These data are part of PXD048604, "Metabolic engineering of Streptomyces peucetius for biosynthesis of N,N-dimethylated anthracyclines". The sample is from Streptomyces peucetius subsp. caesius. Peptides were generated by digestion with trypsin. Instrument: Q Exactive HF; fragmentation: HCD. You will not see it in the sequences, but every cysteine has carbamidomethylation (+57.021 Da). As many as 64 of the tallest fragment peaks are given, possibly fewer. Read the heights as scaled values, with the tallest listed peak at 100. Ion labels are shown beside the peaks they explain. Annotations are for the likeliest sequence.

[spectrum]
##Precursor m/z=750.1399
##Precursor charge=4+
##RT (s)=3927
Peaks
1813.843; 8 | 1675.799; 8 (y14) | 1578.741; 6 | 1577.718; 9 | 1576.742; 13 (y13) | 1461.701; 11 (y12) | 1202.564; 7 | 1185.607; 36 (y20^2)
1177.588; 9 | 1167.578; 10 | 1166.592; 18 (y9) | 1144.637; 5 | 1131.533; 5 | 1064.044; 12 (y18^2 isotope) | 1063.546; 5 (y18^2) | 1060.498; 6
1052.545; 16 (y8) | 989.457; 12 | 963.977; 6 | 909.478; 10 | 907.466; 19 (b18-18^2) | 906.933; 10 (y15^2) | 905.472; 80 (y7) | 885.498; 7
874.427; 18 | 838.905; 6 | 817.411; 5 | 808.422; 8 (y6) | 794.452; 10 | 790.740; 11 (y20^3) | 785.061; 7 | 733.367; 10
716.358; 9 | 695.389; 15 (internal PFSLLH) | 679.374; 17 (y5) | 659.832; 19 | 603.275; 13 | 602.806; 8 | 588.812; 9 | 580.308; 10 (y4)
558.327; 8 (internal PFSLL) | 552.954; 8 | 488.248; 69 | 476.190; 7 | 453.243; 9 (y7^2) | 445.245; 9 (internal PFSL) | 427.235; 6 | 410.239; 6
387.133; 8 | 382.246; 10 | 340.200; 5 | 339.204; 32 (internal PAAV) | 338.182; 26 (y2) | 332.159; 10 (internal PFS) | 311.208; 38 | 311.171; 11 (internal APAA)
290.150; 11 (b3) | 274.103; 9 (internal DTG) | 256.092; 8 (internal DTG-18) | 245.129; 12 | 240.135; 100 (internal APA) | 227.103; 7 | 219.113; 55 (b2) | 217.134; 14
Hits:
* AFAPAAVPFSLLHVDTGHNFPEVLEYR (confidence 0.99)
Formula: C141H205N35O38
Calculated mass: 2996.5185 Da
Mass error: +4.0 ppm
Backbone bonds with an ion: 15 of 26
Source protein: Sulfate adenylyltransferase subunit 2 (cysD, A0ABY6IH13)
Taxon: Streptomyces peucetius
Residues the ladder does not order: A1-F2, P4-V7, P8-F9, S10-L12, T16-H18, L24-E25, Y26-R27